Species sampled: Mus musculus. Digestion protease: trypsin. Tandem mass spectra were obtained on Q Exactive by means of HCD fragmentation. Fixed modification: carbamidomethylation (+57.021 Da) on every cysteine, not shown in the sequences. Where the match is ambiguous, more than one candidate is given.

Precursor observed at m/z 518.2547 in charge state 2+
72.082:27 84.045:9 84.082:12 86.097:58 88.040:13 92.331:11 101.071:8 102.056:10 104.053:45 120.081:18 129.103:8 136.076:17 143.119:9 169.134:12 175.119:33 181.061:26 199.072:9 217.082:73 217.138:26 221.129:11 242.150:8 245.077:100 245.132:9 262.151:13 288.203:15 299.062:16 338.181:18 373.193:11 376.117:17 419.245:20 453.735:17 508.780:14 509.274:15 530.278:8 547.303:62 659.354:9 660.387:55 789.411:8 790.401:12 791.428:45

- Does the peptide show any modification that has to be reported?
  No, none.

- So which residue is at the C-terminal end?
  R = arginine.

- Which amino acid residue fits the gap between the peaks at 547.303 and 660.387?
  The difference is 113.084, which corresponds to leucine or isoleucine (L/I), residue mass 113.084.

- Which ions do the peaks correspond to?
  175.119 [y1+ +R]; 288.203 [y2+ +I]; 419.245 [y3+ +M]; 547.303 [y4+ +Q]; 660.387 [y5+ +L]; 791.428 [y6+ +M]; 245.077 [b2+ +DE]; 376.117 [b3+ +M]; 530.278 [y4-NH3+]; 88.040 [a1+]; 217.082 [a2+]; 217.138 [int(ML-CO)]; 242.150 [int(LQ)]; 245.132 [int(ML)]; 373.193 [int(MLQ)]; 84.045 [immonium E-H2O]; 86.097 [immonium L/I]; 101.071 [immonium Q]; 102.056 [immonium E]; 104.053 [immonium M]

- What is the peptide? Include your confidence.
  {"DEMLQMIR": "99%"}